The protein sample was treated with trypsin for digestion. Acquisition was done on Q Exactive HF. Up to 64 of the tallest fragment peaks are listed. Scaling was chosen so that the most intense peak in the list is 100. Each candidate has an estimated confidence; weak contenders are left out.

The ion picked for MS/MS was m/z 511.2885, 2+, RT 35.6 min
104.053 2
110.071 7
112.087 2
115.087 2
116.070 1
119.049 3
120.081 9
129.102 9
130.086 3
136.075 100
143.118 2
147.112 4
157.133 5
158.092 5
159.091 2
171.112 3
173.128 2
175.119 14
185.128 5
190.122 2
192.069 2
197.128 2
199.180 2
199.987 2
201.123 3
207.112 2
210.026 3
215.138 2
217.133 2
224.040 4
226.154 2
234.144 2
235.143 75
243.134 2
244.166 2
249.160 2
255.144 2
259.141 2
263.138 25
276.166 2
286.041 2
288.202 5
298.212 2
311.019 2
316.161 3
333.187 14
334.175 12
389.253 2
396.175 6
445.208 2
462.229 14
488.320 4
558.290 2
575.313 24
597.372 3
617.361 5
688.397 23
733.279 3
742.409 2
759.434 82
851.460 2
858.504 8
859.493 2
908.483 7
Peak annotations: 175.119 (y1); 276.166 (y2); 333.187 (y3); 462.229 (y4); 575.313 (y5); 688.397 (y6); 759.434 (y7); 858.504 (y8); 263.138 (b2); 334.175 (b3); 158.092 (y1-NH3); 259.141 (y2-NH3); 558.290 (y5-NH3); 742.409 (y7-NH3); 316.161 (b3-H2O); 235.143 (a2); 143.118 (VA-CO internal); 157.133 (AL-CO internal); 171.112 (VA internal); 185.128 (AL internal); 215.138 (LE-CO internal); 243.134 (LE internal); 298.212 (ALL internal); 112.087 (R-NH3 immonium); 136.075 (Y immonium)
Candidate sequences: {"YVALLEGTR": "99%"}
Mods: none
Error: +2.0 ppm
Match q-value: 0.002
Precursor neutral mass: 1020.562 Da